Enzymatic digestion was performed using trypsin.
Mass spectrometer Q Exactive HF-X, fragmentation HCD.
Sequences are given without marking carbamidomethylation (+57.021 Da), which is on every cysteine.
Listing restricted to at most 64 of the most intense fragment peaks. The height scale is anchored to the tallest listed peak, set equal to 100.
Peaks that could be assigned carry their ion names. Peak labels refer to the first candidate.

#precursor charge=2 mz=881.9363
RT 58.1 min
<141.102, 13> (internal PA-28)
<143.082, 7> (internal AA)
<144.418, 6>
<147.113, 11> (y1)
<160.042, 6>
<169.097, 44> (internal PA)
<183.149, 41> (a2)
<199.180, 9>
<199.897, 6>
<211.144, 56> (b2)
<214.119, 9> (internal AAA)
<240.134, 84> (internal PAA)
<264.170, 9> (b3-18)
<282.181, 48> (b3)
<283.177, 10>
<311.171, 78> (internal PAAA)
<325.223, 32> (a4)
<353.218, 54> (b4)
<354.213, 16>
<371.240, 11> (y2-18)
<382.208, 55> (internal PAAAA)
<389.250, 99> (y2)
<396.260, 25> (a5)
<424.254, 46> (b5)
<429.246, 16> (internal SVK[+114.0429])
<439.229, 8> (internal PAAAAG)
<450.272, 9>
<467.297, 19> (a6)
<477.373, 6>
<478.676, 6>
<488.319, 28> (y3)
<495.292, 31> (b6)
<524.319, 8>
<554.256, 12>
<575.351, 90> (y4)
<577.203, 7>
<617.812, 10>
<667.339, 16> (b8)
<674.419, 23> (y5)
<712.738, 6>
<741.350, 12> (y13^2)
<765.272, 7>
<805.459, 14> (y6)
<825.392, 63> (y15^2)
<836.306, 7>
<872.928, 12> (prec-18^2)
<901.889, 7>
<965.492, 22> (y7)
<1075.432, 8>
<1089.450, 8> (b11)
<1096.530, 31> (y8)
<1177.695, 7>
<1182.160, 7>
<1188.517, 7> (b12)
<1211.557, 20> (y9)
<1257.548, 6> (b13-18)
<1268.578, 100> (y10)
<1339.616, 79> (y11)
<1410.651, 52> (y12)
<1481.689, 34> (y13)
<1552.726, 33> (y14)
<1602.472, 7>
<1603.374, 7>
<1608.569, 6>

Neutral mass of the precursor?
First m/z − 1.00728, then × 2: 1761.858 Da.

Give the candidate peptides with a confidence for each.
1) LPAAAAGDMCMVSVK[+114.0429]K	almost certain, 99%

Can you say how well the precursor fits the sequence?
Error +0.3 ppm vs. calculated m/z 881.9361.

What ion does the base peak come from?
The ion y10 gives the peak at m/z 1268.578; it corresponds to the last 10 residues (GDMCMVSVKK), charge 1+.